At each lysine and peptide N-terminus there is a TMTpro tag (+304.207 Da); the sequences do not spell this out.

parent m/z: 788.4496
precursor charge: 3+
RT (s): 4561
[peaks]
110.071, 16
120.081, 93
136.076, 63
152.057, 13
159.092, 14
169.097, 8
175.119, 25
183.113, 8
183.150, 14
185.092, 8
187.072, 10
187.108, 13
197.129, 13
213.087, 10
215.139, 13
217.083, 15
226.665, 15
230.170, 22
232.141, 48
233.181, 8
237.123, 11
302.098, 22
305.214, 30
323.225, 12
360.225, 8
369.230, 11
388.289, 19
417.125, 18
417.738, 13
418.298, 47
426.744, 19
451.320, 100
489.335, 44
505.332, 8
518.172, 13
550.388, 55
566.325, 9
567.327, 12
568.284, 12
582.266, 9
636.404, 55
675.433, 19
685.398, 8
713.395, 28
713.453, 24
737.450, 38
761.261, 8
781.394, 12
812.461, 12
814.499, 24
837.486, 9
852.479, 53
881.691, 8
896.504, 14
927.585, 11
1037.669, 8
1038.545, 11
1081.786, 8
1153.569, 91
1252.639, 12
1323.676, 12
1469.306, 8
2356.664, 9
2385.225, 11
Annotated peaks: 451.320 y1, 550.388 y2, 713.453 y3, 814.499 y4, 927.585 y5, 418.298 b1, 489.335 b2, 636.404 b3, 737.450 b4, 852.479 b5, 1038.545 b7, 1153.569 b8, 1252.639 b9, 1323.676 b10, 187.072 internal DA, 197.129 internal LT-H2O, 215.139 internal LT, 217.083 internal TD, 302.098 internal DAD, 417.125 internal DADD, 120.081 immonium F, 136.076 immonium Y, 305.214 intact tag
Rank 1: IAFTDADDVAILTYVK (confidence 0.99)
Elemental formula: C97[13C]14H177N19[15N]4O32; Monoisotopic mass: 2362.3281 Da; Mass error: -0.5 ppm; Intensity explained: 61%; Measured neutral mass: 2362.327 Da

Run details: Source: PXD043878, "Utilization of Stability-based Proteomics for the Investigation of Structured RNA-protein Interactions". The sample is from Homo sapiens. The sample: strain: LNCaP; material: nuclear lysate. The sample was digested using trypsin. Recorded with HCD fragmentation (instrument: Orbitrap Exploris 480).